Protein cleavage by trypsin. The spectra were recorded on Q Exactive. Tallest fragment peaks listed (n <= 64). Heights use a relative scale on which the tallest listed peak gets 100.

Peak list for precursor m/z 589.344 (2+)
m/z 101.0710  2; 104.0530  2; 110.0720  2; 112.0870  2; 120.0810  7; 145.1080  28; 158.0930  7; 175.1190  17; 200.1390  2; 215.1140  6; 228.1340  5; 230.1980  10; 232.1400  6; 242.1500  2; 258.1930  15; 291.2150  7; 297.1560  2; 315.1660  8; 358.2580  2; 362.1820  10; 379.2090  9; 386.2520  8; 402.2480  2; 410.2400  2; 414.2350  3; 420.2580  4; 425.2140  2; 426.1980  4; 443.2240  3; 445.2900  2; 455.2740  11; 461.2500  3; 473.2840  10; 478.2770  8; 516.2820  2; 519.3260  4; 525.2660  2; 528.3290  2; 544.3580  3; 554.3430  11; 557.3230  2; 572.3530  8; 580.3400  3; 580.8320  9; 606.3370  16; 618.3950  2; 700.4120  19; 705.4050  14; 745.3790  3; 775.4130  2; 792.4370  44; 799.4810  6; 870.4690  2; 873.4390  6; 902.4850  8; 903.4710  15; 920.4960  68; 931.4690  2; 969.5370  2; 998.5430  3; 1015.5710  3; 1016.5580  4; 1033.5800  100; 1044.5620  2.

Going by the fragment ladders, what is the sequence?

The precursor has m/z 589.344 and charge 2+, which gives a neutral mass of 1176.673 Da.

y-ion ladder, read starting at the C-terminus, from H2O plus a proton (19.018):
y1 175.1190: +156.1012 = R
y2 232.1400: +57.0210 = G
y3 379.2090: +147.0690 = F
y4 478.2770: +99.0680 = V
y5 606.3370: +128.0600 = Q
y6 705.4050: +99.0680 = V
y7 792.4370: +87.0320 = S
y8 920.4960: +128.0590 = Q
Interval from the last y ion to the full peptide (MH+): 257.18 = L/I with the terminal +144.10

Beginning at a proton (1.007), read the b ions from the N-terminus:
b1 258.1930: +257.1857 = L/I with the terminal +144.10
b2 386.2520: +128.0590 = Q
b3 473.2840: +87.0320 = S
b4 572.3530: +99.0690 = V
b5 700.4120: +128.0590 = Q
b6 799.4810: +99.0690 = V
From the end of the b ladder to the whole peptide (MH+, less water): 360.19 = unidentified residues

For the matched peptide, (+144.10)-LQSVQVFGR, the calculated mass is 1176.674 Da. These steps cannot tell L from I.

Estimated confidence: 99%
Ions assigned: y1 +R 175.1190, y2 +G 232.1400, y3 +F 379.2090, y4 +V 478.2770, y5 +Q 606.3370, y6 +V 705.4050, y7 +S 792.4370, y8 +Q 920.4960, b1 +(+144.10)-L 258.1930, b2 +Q 386.2520, b3 +S 473.2840, b4 +V 572.3530, b5 +Q 700.4120, b6 +V 799.4810, y1-NH3 158.0930, y2-NH3 215.1140, y3-NH3 362.1820, y4-NH3 461.2500, y7-NH3 775.4130, y8-H2O 902.4850, y8-NH3 903.4710, b3-H2O 455.2740, b4-H2O 554.3430, a1 230.1980, a2 358.2580, a3 445.2900, a4 544.3580, precursor-H2O^2 580.3400, precursor-NH3^2 580.8320, internal VQ-CO 200.1390, internal VQ 228.1340, internal QSV-H2O 297.1560, internal QSV 315.1660, internal SVQV 414.2350, internal QSVQ 443.2240, imm(Q) 101.0710, imm(R-NH3) 112.0870, imm(F) 120.0810, whole tag 145.1080